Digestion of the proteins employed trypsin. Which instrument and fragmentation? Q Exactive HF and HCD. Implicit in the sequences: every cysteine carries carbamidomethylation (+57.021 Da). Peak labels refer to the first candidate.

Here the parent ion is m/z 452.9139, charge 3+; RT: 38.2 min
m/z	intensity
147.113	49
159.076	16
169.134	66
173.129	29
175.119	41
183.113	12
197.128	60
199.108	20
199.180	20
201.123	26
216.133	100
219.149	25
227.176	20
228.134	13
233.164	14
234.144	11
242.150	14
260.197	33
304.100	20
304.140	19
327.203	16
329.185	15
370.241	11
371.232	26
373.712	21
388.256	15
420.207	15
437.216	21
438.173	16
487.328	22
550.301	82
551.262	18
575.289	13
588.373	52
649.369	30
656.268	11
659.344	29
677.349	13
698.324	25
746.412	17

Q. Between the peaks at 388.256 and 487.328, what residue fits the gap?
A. The observed gap, 99.072, agrees with the residue mass of valine (V), 99.068.

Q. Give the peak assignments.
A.
y1 147.113
y2 260.197
y3 388.256
y4 487.328
y5 588.373
b2 228.134
b5 551.262
b6 698.324
y3-NH3 371.232
TVQ internal 329.185
NHAD internal 438.173

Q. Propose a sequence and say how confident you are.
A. INHADFATVQLK, 99%

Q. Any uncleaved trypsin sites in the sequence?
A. No missed cleavages.

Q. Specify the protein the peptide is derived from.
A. Laminin subunit alpha-2 (LAMA2, F1MMT2), residues 2808 to 2819.